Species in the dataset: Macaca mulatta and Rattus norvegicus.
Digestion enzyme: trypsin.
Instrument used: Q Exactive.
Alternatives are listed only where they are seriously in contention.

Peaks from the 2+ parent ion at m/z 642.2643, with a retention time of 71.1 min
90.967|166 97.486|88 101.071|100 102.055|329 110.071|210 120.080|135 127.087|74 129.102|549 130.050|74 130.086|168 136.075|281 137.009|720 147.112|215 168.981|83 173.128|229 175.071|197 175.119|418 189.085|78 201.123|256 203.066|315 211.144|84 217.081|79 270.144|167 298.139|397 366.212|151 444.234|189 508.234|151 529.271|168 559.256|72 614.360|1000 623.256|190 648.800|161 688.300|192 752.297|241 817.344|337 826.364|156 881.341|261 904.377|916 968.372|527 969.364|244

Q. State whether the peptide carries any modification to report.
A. Yes. Mods: oxidation on M9.

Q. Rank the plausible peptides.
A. DSLSEEDWM(ox)R
Match confidence: secure, 98%
Other candidates: n/a

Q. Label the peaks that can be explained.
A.
- 102.055: immonium E
- 175.071: a2
- 175.119: y1
- 203.066: b2
- 298.139: b3-H2O
- 444.234: y3-CH4SO
- 508.234: y3
- 559.256: y4-CH4SO
- 623.256: y4
- 688.300: y5-CH4SO
- 752.297: y5
- 817.344: y6-CH4SO
- 881.341: y6
- 904.377: y7-CH4SO
- 968.372: y7